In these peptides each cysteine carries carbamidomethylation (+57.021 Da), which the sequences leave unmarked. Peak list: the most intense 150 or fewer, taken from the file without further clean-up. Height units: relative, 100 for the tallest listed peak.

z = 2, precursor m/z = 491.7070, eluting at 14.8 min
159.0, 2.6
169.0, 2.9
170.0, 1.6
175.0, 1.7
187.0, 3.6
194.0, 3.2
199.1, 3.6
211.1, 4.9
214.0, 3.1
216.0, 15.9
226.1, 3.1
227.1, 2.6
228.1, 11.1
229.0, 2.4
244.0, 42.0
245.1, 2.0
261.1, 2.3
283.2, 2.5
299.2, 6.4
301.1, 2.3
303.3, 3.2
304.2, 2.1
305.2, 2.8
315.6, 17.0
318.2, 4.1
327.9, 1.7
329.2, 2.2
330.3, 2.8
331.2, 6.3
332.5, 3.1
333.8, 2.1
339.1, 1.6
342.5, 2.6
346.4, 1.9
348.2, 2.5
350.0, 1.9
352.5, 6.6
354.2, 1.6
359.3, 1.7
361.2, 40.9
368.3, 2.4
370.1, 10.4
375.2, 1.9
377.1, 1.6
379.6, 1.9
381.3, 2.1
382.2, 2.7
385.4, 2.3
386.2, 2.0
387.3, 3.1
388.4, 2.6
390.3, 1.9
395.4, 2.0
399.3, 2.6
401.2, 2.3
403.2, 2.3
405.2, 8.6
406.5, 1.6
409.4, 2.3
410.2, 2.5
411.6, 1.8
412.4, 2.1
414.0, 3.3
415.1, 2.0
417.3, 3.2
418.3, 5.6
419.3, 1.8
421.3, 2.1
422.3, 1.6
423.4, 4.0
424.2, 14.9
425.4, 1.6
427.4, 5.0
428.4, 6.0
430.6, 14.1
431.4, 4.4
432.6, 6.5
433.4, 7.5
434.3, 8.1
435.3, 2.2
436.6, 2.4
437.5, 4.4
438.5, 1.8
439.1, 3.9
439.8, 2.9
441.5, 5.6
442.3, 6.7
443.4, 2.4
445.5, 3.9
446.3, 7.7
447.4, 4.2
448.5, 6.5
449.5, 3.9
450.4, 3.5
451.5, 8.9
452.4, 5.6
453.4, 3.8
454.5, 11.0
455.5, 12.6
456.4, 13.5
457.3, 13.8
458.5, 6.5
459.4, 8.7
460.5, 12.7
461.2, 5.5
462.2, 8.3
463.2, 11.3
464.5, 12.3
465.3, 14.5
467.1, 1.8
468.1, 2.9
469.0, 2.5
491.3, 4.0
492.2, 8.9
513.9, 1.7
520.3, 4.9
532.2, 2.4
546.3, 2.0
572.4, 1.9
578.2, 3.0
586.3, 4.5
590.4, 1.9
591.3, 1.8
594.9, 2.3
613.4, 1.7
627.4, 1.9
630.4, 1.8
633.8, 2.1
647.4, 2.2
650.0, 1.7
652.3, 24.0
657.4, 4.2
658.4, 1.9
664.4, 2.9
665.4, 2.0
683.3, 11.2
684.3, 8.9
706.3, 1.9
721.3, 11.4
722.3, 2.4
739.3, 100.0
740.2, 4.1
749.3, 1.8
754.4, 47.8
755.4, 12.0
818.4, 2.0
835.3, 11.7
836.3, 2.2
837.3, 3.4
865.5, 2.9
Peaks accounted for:
159.0: imm. W
216.0: a2
226.1: b2-H2O
244.0: b2
261.1: y2
318.2: y3
331.2: b3
361.2: y7-H2O(2+)
370.1: y7(2+)
405.2: y4
463.2: y8(2+) or a4
578.2: b5
652.3: y6
721.3: y7-H2O
739.3: y7
740.2: y7+i
Peptide call: GWSCSSGNK 0.98
Chemical formula: C39H59N13O15S
Error: +2.1 ppm
Backbone bonds with an ion: 5 of 8
Measured neutral mass: 981.399 Da
Residues the ladder does not order: G1-W2, C4-S5, N8-K9

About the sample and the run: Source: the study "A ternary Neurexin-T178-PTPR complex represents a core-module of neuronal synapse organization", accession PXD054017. Organisms in this study: Mus musculus and Rattus norvegicus. Sample details: material: brain membrane fraction; treatment: affinity purification with anti-NRX1-3; method: Orbitrap Elite, CID top10. Digestion was done with trypsin. Ion dissociation was performed by CID. Fragment tolerance: 0.5 m/z.